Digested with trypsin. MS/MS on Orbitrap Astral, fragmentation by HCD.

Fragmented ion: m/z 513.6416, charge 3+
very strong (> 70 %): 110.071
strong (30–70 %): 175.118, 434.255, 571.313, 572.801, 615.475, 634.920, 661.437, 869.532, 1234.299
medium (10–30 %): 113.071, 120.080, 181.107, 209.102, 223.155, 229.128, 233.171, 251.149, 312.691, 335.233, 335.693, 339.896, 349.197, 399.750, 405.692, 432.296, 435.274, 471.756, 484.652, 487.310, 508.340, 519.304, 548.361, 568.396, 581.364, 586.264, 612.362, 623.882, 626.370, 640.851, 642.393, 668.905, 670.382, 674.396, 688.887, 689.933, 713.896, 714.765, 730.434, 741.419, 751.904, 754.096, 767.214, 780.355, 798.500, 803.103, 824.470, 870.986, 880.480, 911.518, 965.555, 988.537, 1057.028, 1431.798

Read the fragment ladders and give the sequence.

The precursor m/z of 513.6416 at charge 3+ translates to a neutral mass of 1537.903 Da.

The y ladder begins at 19.018 (water plus a proton) and is read from the C-terminus:
y1 175.118: +156.100 = R
y3 435.274: +260.156 = tentatively F + L/I, order unknown
y4 548.361: +113.087 = L/I
y5 661.437: +113.076 = L/I
y6 798.500: +137.063 = H
y7 869.532: +71.032 = A
Delta (MH+ - last y): 669.38 = a gap that this step does not resolve

From the N-terminus, the b series, with one proton (1.007) as its origin:
b1 434.255: +433.248 = E with the terminal +304.21
b2 571.313: +137.058 = H
b3 670.382: +99.069 = V
b4 741.419: +71.037 = A

Result: [+304.2071]-EHVAHLL[gap 260.156]R, incomplete where a mass is shown. I and L are not distinguished.

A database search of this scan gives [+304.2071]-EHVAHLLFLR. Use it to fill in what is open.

FL weighs 260.152, for the gap of 260.156.
Peptide mass: 1537.905 Da (calculated).

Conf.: high, 99%
Identified fragments: {"175.12": "y1", "435.27": "y3", "548.36": "y4", "661.44": "y5", "798.50": "y6", "399.75": "y6++", "869.53": "y7", "434.26": "b1", "571.31": "b2", "670.38": "b3", "335.69": "b3++", "741.42": "b4", "642.39": "a3", "110.07": "Imm-H", "120.08": "Imm-F"}